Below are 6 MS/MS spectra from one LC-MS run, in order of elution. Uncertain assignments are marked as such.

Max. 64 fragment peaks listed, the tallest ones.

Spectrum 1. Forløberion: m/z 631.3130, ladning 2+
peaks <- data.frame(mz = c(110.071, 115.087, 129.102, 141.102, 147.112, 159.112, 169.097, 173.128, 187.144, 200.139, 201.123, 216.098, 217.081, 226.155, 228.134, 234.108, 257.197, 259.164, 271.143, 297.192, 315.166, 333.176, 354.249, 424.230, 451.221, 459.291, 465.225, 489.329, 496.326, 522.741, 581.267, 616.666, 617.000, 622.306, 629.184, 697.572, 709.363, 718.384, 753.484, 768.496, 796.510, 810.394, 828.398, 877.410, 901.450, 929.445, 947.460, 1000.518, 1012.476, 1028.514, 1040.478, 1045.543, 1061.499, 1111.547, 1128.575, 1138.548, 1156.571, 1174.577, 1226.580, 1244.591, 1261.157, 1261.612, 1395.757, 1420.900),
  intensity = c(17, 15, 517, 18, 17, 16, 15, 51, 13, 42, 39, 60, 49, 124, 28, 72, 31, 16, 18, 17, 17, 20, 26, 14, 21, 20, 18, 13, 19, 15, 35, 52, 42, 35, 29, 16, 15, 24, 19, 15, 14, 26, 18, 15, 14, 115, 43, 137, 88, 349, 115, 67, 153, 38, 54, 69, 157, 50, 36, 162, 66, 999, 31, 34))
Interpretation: SINHEKGYVQS
Match probability: 0.99
Matched peaks: y2 234.108 | y3 333.176 | y7 810.394 | y8 947.460 | y9 1061.499 | y10 1174.577 | b2 201.123 | b3 315.166 | b5 581.267 | b6 709.363 | b8 929.445 | b8++ 465.225 | b9 1028.514 | b10 1156.571 | y2-H2O 216.098 | y2-NH3 217.081 | y9-NH3++ 522.741 | a2 173.128 | a8 901.450 | a9 1000.518 | a10 1128.575 | precursor-H2O++ 622.306 | precursor 1261.612 | imm H 110.071

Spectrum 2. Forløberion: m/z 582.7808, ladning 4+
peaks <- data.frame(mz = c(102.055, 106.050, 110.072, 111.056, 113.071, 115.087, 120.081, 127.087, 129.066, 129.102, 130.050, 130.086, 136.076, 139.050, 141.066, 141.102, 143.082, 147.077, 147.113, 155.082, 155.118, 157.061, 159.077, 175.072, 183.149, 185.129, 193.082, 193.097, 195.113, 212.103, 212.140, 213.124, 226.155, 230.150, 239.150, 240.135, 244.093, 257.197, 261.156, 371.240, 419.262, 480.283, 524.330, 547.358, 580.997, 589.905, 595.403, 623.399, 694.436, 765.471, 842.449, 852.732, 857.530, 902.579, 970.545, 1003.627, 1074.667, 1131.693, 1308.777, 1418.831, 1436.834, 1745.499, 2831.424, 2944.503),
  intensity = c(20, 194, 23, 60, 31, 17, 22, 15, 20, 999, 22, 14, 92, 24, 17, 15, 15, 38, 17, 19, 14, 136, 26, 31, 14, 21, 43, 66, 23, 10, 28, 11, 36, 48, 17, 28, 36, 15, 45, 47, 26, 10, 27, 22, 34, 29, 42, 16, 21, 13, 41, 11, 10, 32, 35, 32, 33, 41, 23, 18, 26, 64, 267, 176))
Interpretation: no peptide assigned

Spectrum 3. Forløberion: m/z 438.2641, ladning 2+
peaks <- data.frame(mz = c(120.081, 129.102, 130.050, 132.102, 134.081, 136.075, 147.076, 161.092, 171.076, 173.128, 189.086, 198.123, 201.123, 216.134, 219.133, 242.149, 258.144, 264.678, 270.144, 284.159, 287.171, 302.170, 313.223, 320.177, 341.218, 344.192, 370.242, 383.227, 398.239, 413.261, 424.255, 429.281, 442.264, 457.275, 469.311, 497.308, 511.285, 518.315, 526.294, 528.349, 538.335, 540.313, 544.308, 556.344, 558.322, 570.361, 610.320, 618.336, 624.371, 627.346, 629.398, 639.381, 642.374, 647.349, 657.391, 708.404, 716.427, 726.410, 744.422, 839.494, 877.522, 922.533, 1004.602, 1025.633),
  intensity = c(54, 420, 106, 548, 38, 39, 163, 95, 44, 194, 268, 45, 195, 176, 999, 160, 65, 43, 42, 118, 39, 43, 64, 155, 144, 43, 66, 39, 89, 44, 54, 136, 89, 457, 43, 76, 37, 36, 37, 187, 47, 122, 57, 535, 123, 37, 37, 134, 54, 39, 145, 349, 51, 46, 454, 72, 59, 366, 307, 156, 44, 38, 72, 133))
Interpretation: SKAGIVTSL
Match probability: 0.98
Matched peaks: y1 132.102 | y2 219.133 | y3 320.177 | b2 216.134 | b3 287.171 | b4 344.192 | b5 457.275 | b6 556.344 | b7 657.391 | b8 744.422 | y2-H2O 201.123 | y3-H2O 302.170 | y7-H2O 642.374 | b2-H2O 198.123 | b3-NH3 270.144 | b6-H2O 538.335 | b7-H2O 639.381 | b8-H2O 726.410 | a5 429.281 | a6 528.349 | a7 629.398 | a8 716.427 | int. TS-CO 161.092 | int. TS-H2O 171.076 | int. TS 189.086 | int. AGI 242.149 | int. AGIV 341.218 | int. KAGI 370.242

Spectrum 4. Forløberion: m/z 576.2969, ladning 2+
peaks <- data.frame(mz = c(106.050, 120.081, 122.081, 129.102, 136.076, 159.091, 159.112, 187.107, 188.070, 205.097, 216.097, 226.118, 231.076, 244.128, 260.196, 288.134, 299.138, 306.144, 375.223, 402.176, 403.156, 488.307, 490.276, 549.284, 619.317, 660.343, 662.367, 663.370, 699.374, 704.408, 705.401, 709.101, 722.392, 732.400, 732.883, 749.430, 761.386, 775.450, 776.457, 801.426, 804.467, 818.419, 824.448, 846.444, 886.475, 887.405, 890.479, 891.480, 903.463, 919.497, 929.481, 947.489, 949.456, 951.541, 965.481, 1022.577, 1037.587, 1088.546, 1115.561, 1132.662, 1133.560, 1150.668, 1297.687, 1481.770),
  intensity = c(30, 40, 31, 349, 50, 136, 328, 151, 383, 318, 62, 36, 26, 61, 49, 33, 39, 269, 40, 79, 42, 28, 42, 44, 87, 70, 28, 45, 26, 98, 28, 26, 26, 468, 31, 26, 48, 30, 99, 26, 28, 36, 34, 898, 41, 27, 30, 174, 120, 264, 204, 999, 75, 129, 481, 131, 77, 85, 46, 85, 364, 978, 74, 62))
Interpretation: SVFREINTW
Match probability: 0.98
Matched peaks: y1 205.097 | y2 306.144 | y6 818.419 | y7 965.481 | b2 187.107 | b4 490.276 | b5 619.317 | b6 732.400 | b7 846.444 | b8 947.489 | y2-H2O 288.134 | y3-H2O 402.176 | y3-NH3 403.156 | b8-H2O 929.481 | a2 159.112 | a6 704.408 | a8 919.497 | int. NT 216.097 | imm F 120.081 | imm W 159.091

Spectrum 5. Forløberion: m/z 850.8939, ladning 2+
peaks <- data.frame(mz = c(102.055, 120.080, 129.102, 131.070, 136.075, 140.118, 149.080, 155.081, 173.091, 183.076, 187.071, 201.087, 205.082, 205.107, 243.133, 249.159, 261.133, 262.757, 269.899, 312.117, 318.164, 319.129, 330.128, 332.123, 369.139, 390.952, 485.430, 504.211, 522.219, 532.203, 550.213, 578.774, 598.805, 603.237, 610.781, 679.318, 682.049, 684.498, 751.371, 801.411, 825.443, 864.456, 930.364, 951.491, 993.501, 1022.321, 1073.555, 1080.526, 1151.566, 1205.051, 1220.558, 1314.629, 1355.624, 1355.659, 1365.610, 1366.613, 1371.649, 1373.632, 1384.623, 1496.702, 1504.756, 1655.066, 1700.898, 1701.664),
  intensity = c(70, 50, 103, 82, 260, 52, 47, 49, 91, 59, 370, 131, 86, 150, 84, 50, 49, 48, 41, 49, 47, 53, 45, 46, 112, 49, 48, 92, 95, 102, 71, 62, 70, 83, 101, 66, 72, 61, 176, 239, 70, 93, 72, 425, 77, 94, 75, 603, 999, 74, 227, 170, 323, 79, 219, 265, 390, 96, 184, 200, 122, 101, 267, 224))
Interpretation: EAEGYAESLRNYLEG
Match probability: 0.99
Matched peaks: y2 205.082 | y3 318.164 | y6 751.371 | y7 864.456 | y8 951.491 | y9 1080.526 | y10 1151.566 | y11 1314.629 | y12 1371.649 | b2 201.087 | b3 330.128 | b5 550.213 | b11 1220.558 | b11++ 610.781 | b13 1496.702 | y2-H2O 187.071 | b2-H2O 183.076 | b3-H2O 312.117 | b4-H2O 369.139 | b5-H2O 532.203 | b6-H2O 603.237 | b12-H2O 1365.610 | a1 102.055 | a2 173.091 | a5 522.219 | int. LE 243.133 | imm Y 136.075 | b12-H2O isotope 1366.613

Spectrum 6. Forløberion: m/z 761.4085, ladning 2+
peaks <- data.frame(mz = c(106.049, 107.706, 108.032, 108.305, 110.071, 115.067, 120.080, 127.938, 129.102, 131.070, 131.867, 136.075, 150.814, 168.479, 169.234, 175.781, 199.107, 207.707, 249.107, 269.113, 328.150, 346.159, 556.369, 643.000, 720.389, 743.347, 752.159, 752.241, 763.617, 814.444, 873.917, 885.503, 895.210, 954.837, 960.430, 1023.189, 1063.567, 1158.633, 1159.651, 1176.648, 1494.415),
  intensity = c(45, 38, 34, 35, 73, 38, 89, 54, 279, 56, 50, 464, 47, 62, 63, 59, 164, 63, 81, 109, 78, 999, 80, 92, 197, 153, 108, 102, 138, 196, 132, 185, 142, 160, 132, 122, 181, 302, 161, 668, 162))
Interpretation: KDSYLILETLPTE
Match probability: 0.90
Matched peaks: y2 249.107 | y3 346.159 | b6 720.389 | b9 1063.567 | b10 1176.648 | y3-H2O 328.150 | b10-H2O 1158.633 | int. PT 199.107 | imm Y 136.075

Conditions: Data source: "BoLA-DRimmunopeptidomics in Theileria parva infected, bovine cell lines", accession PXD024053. Taxonomy: Bos taurus. The peptides were analyzed without enzymatic digestion.